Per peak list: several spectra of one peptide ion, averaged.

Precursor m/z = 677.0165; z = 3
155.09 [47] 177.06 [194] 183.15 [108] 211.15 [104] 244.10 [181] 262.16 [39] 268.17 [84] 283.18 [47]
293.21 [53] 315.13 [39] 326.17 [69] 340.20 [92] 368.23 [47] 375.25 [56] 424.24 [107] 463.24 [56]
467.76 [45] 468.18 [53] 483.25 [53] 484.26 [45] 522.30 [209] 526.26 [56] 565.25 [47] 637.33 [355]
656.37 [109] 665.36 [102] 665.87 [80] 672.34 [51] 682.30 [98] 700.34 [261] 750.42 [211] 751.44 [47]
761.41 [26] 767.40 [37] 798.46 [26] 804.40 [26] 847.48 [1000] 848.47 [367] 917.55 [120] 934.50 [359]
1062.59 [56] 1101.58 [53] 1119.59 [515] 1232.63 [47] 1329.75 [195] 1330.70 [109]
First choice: SSSAGGGPVPLGGASPLDFISR
Est. probability: 90%
Next best: none found
PTMs: none
Chemical formula: C88H141N25O30
Matched intensity: 80%
Bonds covered: 10 of 21
Order not fixed by the main ion series: S1-V9, G13-A14, F19-I20, S21-R22
Peak assignments: 262.16 -> y2 | 522.30 -> y4 | 637.33 -> y5 | 750.42 -> y6 | 847.48 -> y7 | 424.24 -> y7 2+ | 934.50 -> y8 | 467.76 -> y8 2+ | 1062.59 -> y10 | 1119.59 -> y11 | 1232.63 -> y12 | 1329.75 -> y13 | 665.36 -> y13 2+ | 700.34 -> b9 | 1101.58 -> y11-H2O | 656.37 -> y13-H2O 2+ | 244.10 -> b3-H2O | 315.13 -> b4-H2O | 682.30 -> b9-H2O | 672.34 -> a9 | 155.09 -> internal-GP | 183.15 -> internal-PL-CO | 211.15 -> internal-PL | 268.17 -> internal-PLG | 326.17 -> internal-PLD | 665.87 -> y13 2+ 13C | 848.47 -> y7 13C

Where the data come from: This sample is of Zea mays origin. Precursor fragmentation: CID.